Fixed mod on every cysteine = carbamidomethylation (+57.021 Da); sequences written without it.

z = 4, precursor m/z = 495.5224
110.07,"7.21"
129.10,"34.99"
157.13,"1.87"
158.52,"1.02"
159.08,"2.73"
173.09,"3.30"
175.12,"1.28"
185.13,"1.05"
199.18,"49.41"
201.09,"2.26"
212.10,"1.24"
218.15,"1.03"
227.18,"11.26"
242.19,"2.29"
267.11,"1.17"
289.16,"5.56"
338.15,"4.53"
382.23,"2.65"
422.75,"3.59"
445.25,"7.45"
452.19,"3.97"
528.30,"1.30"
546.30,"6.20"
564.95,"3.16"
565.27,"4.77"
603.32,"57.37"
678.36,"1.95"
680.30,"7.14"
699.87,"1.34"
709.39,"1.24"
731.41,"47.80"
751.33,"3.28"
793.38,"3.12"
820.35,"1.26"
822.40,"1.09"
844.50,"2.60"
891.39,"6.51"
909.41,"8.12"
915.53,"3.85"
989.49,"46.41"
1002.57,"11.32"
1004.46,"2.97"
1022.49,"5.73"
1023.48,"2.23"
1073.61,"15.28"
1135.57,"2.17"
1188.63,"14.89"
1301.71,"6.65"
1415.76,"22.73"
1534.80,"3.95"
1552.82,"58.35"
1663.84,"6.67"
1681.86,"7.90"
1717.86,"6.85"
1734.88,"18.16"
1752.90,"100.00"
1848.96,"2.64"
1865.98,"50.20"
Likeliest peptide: LLAEHNLDASAIKGTGVGGR
Match probability: 0.99
Mods: none
Formula: C84H143N27O28
Monoisotopic mass: 1978.0596 Da
Error: +0.5 ppm
Explained intensity: 79%
Bonds covered: 17 of 19
Source protein: Dihydrolipoyllysine-residue succinyltransferase component of 2-oxoglutarate dehydrogenase complex (sucB, P0AFG7)
Position in protein: 121-140
Neutral mass: 1978.060 Da
Order not shown by the fragments: G16-V17
Annotated peaks:
| m/z | ion |
|---|---|
| 110.07 | imm. H |
| 157.13 | internal-LA-CO |
| 159.08 | internal-AS |
| 173.09 | internal-AE-CO |
| 175.12 | y1 |
| 185.13 | internal-LA |
| 199.18 | a2 |
| 201.09 | internal-AE |
| 227.18 | b2 |
| 242.19 | internal-IK |
| 267.11 | internal-EH |
| 289.16 | y3 |
| 338.15 | internal-AEH |
| 422.75 | y9++ |
| 445.25 | y5 |
| 452.19 | internal-AEHN |
| 528.30 | y12-H2O++ |
| 546.30 | y6 |
| 603.32 | y7 |
| 678.36 | b6 |
| 699.87 | y15-NH3++ |
| 731.41 | y8 |
| 844.50 | y9 |
| 915.53 | y10 |
| 1002.57 | y11 |
| 1073.61 | y12 |
| 1135.57 | b11 |
| 1188.63 | y13 |
| 1301.71 | y14 |
| 1415.76 | y15 |
| 1534.80 | b15 |
| 1552.82 | y16 |
| 1663.84 | y17-H2O |
| 1681.86 | y17 |
| 1734.88 | y18-H2O |
| 1752.90 | y18 |
| 1848.96 | y19-NH3 |
| 1865.98 | y19 |

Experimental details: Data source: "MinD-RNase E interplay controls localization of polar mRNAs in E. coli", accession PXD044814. The sample under study is from Escherichia coli. The sample: strain: chi1488 (minicell-producing); material: minicells (cell poles); extract: anti-GFP pull-down of MS2-GFP-bound RNA, on-bead tryptic digest. The sample was digested using trypsin. Mass spectrometer used: Q Exactive Plus. Fragment m/z values are singly charged equivalents where a charge could be assigned, and as recorded otherwise.